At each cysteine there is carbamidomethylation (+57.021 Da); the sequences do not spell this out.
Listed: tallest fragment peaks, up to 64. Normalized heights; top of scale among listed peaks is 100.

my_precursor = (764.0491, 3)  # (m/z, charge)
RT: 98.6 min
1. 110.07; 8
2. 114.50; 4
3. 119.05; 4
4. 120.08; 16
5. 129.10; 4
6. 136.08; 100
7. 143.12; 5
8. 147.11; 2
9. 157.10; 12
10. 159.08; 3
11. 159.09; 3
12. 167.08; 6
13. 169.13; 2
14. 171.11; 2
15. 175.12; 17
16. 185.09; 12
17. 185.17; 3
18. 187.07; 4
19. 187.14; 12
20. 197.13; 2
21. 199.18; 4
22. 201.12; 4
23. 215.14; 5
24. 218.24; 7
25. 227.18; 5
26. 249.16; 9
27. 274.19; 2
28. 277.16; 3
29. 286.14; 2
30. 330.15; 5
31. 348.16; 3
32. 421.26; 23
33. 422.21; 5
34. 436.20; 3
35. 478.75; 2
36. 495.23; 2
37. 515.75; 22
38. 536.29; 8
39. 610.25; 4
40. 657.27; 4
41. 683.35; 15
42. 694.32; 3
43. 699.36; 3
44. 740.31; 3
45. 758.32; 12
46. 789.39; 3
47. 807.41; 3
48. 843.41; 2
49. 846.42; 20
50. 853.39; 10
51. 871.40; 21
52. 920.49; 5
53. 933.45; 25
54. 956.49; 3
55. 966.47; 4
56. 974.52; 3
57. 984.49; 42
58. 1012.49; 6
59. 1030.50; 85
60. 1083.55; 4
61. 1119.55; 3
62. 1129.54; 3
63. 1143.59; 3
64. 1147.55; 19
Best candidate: DAVM(ox)SHTLIYIPSYFDFVR
Confidence: high, 99%
Mods: oxidation on M4
Backbone bonds with an ion: 15 of 18
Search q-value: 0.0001
Source protein: U3 small nucleolar RNA-associated protein 25 homolog (UTP25, Q68CQ4)
Position in protein: 608-626
Organism: Homo sapiens
Order not fixed by the main ion series: D1-A2, M4-H6
Marked peaks: {"175.12": "y1", "274.19": "y2", "421.26": "y3", "536.29": "y4", "683.35": "y5", "846.42": "y6", "933.45": "y7", "1030.50": "y8", "515.75": "y8^2", "1143.59": "y9", "187.07": "b2", "286.14": "b3", "657.27": "b6", "758.32": "b7", "871.40": "b8", "436.20": "b8^2", "984.49": "b9", "1147.55": "b10", "1012.49": "y8-18", "694.32": "b7-64", "740.31": "b7-18", "807.41": "b8-64", "853.39": "b8-18", "920.49": "b9-64", "966.47": "b9-18", "1083.55": "b10-64", "1129.54": "b10-18", "159.08": "a2", "843.41": "a8", "956.49": "a9", "1119.55": "a10", "143.12": "internal AV-28", "157.10": "internal PS-28", "167.08": "internal PS-18", "171.11": "internal AV", "185.09": "internal PS", "187.14": "internal TL-28", "197.13": "internal TL-18", "199.18": "internal LI-28", "215.14": "internal TL", "227.18": "internal LI", "249.16": "internal IY-28", "277.16": "internal IY", "330.15": "internal PSY-18", "348.16": "internal PSY", "495.23": "internal PSYF", "610.25": "internal PSYFD", "110.07": "imm(H)", "120.08": "imm(F)", "136.08": "imm(Y)"}

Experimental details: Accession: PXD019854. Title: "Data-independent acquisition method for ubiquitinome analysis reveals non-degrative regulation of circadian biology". Biological source: Homo sapiens. The sample: strain: U2OS; material: cells; treatment: MG132 (proteasome inhibitor); dose: 10 µM; time: 4 h; medium: DMEM with 10% fetal bovine serum; extract: diGly (K-ε-GG) antibody enrichment; fraction: pool P2. Digestion was done with trypsin. Measured on Q Exactive (HCD).